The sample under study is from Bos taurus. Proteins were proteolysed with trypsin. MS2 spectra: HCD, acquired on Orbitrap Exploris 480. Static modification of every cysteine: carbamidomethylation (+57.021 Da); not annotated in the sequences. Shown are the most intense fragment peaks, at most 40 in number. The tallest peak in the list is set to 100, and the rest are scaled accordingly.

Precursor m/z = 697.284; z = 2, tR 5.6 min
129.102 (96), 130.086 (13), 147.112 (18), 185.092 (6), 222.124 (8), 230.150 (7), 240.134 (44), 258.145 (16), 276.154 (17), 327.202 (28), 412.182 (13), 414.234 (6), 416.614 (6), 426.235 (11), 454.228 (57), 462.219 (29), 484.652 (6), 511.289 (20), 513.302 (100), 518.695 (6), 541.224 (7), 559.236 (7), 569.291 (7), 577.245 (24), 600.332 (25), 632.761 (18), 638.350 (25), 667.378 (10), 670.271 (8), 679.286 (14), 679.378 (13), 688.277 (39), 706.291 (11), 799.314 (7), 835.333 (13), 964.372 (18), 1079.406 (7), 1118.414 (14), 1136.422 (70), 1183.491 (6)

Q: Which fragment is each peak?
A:
- y1 +K, 147.112
- y2 +E, 276.154
- y4 +GE, 462.219
- y5 +D, 577.245
- y6 +E, 706.291
- y7 +E, 835.333
- y8 +E, 964.372
- y9 +D, 1079.406
- y10 +G, 1136.422
- y11²⁺ +K, 632.761
- b2 +EK, 258.145
- b5 +GDE, 559.236
- b6 +E, 688.277
- b10, 1118.414
- y1-H2O, 129.102
- y1-NH3, 130.086
- b2-H2O, 240.134
- b4-H2O, 412.182
- b5-H2O, 541.224
- b6-H2O, 670.271
- b7-H2O, 799.314
- a2, 230.150

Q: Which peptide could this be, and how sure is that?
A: {"EKGDEEEDGEEK": 0.99}

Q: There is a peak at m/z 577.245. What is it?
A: You are looking at y5 at m/z 577.245, which corresponds to the last 5 residues (DGEEK), charge 1+.